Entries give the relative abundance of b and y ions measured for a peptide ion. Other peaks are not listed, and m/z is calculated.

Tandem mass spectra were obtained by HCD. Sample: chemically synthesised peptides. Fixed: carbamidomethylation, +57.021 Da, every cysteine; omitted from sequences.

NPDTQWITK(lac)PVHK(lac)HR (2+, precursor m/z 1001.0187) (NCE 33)
175.119 18 "y1"
212.103 16 "b2"
312.178 9 "y2"
327.130 10 "b3"
428.178 8 "b4"
512.294 15 "y3"
556.236 15 "b5"
649.353 19 "y4"
723.404 5 "y10 2+"
742.315 13 "b6"
837.957 6 "y12 2+"
845.474 100 "y6"
855.400 3 "b7"
1045.590 25 "y7"
1146.638 82 "y8"
1259.722 47 "y9"
1445.801 31 "y10"
1573.860 7 "y11"
1674.907 5 "y12"

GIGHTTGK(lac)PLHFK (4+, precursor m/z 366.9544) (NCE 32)
147.113 8 "y1"
171.113 14 "b2"
216.124 2 "y3 2+"
272.666 1 "y4 2+"
281.169 4 "y6 3+"
284.148 1 "b6 2+"
294.181 18 "y2"
321.192 38 "y5 2+"
333.859 1 "y8 3+"
365.193 2 "b4"
391.212 1 "b11 3+"
413.228 5 "y10 3+"
421.250 7 "y6 2+"
431.240 26 "y3"
432.235 50 "y11 3+"
500.285 8 "y8 2+"
544.324 8 "y4"
550.809 7 "y9 2+"
567.289 1 "b6"
619.338 3 "y10 2+"
624.310 1 "b7"
641.377 100 "y5"
647.849 1 "y11 2+"
841.493 1 "y6"
898.515 6 "y7"
999.562 2 "y8"

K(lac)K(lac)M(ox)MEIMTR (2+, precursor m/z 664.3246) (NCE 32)
175.119 49 "y1"
276.167 31 "y2"
325.171 5 "y5 2+"
390.691 1 "y6 2+"
401.239 100 "b2"
407.207 52 "y3"
464.208 4 "y7 2+"
520.291 58 "y4"
548.275 27 "b3"
564.267 18 "y8 2+"
649.334 41 "y5"
679.315 4 "b4"
780.374 77 "y6"
808.358 9 "b5"
921.442 6 "b6"
927.410 96 "y7"
1052.483 1 "b7"
1127.526 29 "y8"

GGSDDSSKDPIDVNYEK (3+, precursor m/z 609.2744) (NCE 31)
115.050 23 "b2"
147.113 73 "y1"
202.082 24 "b3"
276.155 16 "y2"
425.165 11 "b9 2+"
432.136 4 "b5"
439.219 11 "y3"
489.251 41 "y8 2+"
519.168 2 "b6"
553.262 34 "y4"
637.281 2 "b13 2+"
652.330 28 "y5"
654.328 3 "y11 2+"
734.295 5 "b8"
755.357 21 "y13 2+"
767.357 100 "y6"
812.870 14 "y14 2+"
849.322 29 "b9"
856.386 1 "y15 2+"
880.441 12 "y7"
946.375 12 "b10"
977.494 43 "y8"
1092.521 15 "y9"
1174.486 4 "b12"
1220.616 1 "y10"

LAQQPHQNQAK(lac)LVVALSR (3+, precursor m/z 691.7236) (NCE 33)
175.119 18 "y1"
185.128 19 "b2"
262.151 9 "y2"
313.187 14 "b3"
375.235 13 "y3"
441.246 6 "b4"
446.272 47 "y4"
459.233 4 "b8 2+"
479.308 2 "y8 2+"
523.262 7 "b9 2+"
545.341 90 "y5"
558.781 4 "b10 2+"
644.409 100 "y6"
658.839 14 "b11 2+"
675.357 5 "b6"
715.381 4 "b12 2+"
757.493 99 "y7"
768.436 18 "y13 2+"
803.416 5 "b7"
816.963 41 "y14 2+"
917.459 6 "b8"
945.021 3 "y16 2+"
957.609 50 "y8"
980.540 10 "y17 2+"
1028.646 25 "y9"
1045.517 10 "b9"
1116.554 32 "b10"
1156.705 8 "y10"
1270.748 13 "y11"
1316.671 9 "b11"
1398.806 13 "y12"
1429.755 2 "b12"
1535.865 3 "y13"
1632.918 3 "y14"

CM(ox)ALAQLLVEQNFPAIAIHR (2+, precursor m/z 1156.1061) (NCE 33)
175.119 45 "y1"
312.178 31 "y2"
425.262 17 "y3"
496.299 52 "y4"
609.383 17 "y5"
680.420 10 "y6"
777.473 79 "y7"
924.541 36 "y8"
1038.584 38 "y9"
1166.643 52 "y10"
1295.686 100 "y11"
1394.754 91 "y12"
1507.838 89 "y13"
1620.922 54 "y14"
1748.981 27 "y15"
1820.018 29 "y16"
1933.102 10 "y17"